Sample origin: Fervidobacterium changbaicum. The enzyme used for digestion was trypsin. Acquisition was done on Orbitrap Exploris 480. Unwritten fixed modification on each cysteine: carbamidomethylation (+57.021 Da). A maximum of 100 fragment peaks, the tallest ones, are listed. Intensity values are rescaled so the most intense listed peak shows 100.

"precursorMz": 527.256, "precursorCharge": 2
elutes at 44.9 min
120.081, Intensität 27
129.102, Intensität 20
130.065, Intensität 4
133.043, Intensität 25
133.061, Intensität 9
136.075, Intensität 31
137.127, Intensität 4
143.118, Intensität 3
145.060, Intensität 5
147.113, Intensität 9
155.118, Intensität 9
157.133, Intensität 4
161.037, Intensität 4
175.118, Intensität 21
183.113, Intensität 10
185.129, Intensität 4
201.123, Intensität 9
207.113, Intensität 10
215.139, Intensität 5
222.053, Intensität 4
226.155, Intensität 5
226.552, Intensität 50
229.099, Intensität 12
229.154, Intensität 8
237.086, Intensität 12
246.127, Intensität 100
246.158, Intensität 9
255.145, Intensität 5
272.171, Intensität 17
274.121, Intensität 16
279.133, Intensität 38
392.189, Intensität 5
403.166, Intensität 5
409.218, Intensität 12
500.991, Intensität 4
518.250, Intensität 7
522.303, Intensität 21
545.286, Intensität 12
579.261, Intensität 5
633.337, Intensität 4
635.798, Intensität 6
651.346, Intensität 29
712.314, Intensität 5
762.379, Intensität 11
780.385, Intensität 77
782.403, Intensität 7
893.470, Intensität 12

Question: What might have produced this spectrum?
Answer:
1) CLEEIAYR - 99%

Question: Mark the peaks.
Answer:
a1 133.043
Y immonium 136.075
internal IA-CO 157.133
y1 175.118
internal IA 185.129
a2 246.127
b2 274.121
y3-NH3 392.189
b3 403.166
y3 409.218
precursor-H2O++ 518.250
y4 522.303
y5-H2O 633.337
y5 651.346
y6-H2O 762.379
y6 780.385
y7 893.470

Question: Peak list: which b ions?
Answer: b2 and b3.

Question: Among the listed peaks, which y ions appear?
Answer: y1, y3, y4, y5, y6 and y7.

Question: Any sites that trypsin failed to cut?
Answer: Missed cleavages: none.

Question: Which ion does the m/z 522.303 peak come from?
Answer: At m/z 522.303: y4, corresponding to the last 4 residues (IAYR), charge 1+.